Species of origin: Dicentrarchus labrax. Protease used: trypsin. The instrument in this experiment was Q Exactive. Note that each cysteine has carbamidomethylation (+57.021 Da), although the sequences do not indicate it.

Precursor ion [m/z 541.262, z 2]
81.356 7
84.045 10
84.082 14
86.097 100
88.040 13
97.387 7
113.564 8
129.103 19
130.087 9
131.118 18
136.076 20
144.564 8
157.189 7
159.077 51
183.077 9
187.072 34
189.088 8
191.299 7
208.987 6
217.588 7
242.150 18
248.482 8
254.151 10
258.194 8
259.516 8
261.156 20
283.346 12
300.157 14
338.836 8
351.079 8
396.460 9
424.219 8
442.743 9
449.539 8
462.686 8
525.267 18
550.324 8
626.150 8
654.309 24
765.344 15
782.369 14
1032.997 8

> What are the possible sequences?
DALQETYNK
Conf.: 0.99

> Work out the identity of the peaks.
y2 = 261.156 | y3 = 424.219 | y4 = 525.267 | y5 = 654.309 | y6 = 782.369 | b2 = 187.072 | b3 = 300.157 | y1-H2O = 129.103 | y1-NH3 = 130.087 | y6-NH3 = 765.344 | a1 = 88.040 | a2 = 159.077 | int LQ = 242.150 | E-H2O immonium = 84.045 | K-NH3 immonium = 84.082 | L/I immonium = 86.097 | Y immonium = 136.076